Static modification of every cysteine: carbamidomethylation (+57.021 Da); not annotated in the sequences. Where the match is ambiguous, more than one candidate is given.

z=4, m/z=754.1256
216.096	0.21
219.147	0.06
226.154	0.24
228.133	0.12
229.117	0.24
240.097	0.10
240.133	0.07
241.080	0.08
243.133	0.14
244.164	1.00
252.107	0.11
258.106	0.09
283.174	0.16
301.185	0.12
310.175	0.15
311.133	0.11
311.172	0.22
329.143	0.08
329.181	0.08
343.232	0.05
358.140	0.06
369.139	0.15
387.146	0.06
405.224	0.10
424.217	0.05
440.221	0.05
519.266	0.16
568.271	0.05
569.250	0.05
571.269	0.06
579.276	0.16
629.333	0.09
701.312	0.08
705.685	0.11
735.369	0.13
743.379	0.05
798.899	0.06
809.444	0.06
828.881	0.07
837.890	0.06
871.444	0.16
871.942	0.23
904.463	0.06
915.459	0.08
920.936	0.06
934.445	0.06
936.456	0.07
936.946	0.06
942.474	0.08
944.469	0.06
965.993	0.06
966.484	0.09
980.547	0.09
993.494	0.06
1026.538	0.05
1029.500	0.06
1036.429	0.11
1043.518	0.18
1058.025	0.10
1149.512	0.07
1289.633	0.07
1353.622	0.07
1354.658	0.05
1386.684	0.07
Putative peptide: AGSLEEQAIGPIHNPIEM[Oxidation]AETHETVVPK (confidence 0.90)
PTMs: oxidation on M18; Monoisotopic mass: 3012.4863 Da; Share of listed intensity explained: 41%; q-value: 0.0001; Protein match: Methylamine utilization protein MauG (ccA1, A0A0K2G8U7); Residues: 112-139; Organism: Nitrospira moscoviensis; Stretches of unproven order: A1-S3, E5-A8, P11-N14, P15-T21, H22-V25, P27-K28
Labelled peaks:
b3+: 216.096
y2-H2O+: 226.154
y2+: 244.164
a4+: 301.185
internal EQA-H2O: 311.133
b4-H2O+: 311.172
internal EQA: 329.143
b4+: 329.181
y3+: 343.232
internal EEQ-H2O: 369.139
internal EEQ: 387.146
y7++: 405.224
b6-H2O+: 569.250
y19+++: 705.685
y20+++: 743.379
y14++: 798.899
y7+: 809.444
y18++: 1029.500
y19++: 1058.025

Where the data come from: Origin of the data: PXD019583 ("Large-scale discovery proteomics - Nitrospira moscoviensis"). The sample originates from Nitrospira moscoviensis. The sample: run type: fraction series; strain: M-1; genome: NZ_CP011801.1; material: cells; medium: NOB mineral salts medium with nitrite; setting: membrane bioreactor, steady state; extract: soluble protein fraction, high pH reversed-phase fractionated; fraction: high pH fraction 4. The digesting enzyme was trypsin. Instrument = Q Exactive.